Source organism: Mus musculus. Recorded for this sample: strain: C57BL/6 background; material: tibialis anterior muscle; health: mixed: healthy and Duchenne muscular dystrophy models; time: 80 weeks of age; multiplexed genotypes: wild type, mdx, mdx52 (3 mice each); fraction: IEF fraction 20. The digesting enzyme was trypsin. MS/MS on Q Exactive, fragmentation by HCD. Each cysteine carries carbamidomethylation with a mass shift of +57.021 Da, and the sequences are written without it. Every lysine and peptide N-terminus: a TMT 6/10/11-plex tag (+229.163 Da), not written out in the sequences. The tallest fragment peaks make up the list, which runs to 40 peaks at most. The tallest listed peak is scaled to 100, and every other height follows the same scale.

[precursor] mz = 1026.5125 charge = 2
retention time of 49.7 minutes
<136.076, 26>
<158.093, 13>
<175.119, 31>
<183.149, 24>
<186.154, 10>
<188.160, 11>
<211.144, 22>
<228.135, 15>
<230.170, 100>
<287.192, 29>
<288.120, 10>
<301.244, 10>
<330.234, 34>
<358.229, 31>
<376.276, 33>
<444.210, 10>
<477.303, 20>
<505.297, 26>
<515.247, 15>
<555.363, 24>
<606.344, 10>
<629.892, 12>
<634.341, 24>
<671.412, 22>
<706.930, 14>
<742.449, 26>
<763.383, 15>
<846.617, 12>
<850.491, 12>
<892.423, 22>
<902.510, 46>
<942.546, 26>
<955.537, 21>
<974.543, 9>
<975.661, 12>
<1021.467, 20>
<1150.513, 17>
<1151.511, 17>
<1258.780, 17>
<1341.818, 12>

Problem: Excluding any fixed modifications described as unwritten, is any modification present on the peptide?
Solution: The answer is no.

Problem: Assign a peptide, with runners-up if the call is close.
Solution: GAFEEEEEPSYPILGR
Certainty: 99%

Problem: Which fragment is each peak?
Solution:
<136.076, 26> [imm(Y)]
<158.093, 13> [y1-NH3]
<175.119, 31> [y1]
<183.149, 24> [int. PI-CO]
<186.154, 10> [none]
<188.160, 11> [none]
<211.144, 22> [int. PI]
<228.135, 15> [none]
<230.170, 100> [tag ion]
<287.192, 29> [b1]
<288.120, 10> [none]
<301.244, 10> [none]
<330.234, 34> [a2]
<358.229, 31> [b2]
<376.276, 33> [none]
<444.210, 10> [none]
<477.303, 20> [a3]
<505.297, 26> [b3]
<515.247, 15> [none]
<555.363, 24> [y5]
<606.344, 10> [a4]
<629.892, 12> [none]
<634.341, 24> [b4]
<671.412, 22> [none]
<706.930, 14> [none]
<742.449, 26> [none]
<763.383, 15> [b5]
<846.617, 12> [none]
<850.491, 12> [none]
<892.423, 22> [b6]
<902.510, 46> [y8]
<942.546, 26> [none]
<955.537, 21> [none]
<974.543, 9> [none]
<975.661, 12> [none]
<1021.467, 20> [b7]
<1150.513, 17> [b8]
<1151.511, 17> [b8 M+1]
<1258.780, 17> [none]
<1341.818, 12> [none]

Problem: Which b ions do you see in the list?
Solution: b1, b2, b3, b4, b5, b6, b7 and b8.

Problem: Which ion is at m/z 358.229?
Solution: The ion b2 accounts for m/z 358.229: the first 2 residues (GA), charge 1+.

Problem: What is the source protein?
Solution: Supervillin (Svil, Q8K4L3), residues 926 to 941.